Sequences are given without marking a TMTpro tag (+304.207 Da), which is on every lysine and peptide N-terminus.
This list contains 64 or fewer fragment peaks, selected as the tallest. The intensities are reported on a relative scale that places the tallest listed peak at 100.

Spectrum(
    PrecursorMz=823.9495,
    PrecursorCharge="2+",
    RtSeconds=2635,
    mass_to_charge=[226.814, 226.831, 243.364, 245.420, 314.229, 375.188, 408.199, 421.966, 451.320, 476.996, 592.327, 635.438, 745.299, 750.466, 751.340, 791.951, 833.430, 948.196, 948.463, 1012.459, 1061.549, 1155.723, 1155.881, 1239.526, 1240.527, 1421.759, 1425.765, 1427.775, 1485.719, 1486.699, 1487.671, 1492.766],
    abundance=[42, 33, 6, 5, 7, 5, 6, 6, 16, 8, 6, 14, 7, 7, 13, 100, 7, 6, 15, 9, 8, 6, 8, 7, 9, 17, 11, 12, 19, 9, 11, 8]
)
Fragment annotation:
451.32  y1 +K
635.44  y3 +IA
750.47  y4 +D
592.33  b3 +GTE
1012.46  b7
833.43  b6-CH4SO
948.46  b7-CH4SO
1061.55  b8-CH4SO
791.95  precursor-CH4SO++
Peptide call: GTEM[Oxidation]SADIAK
Match probability: 90%
Runners-up: n/a
Mods: oxidation on M4 | Mass error: +0.1 ppm | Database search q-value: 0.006 | Stretches of unproven order: G1-E3, M4-A6, I8-A9

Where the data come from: Peptides were produced with trypsin as the protease. The measurements were made on Orbitrap Fusion Lumos.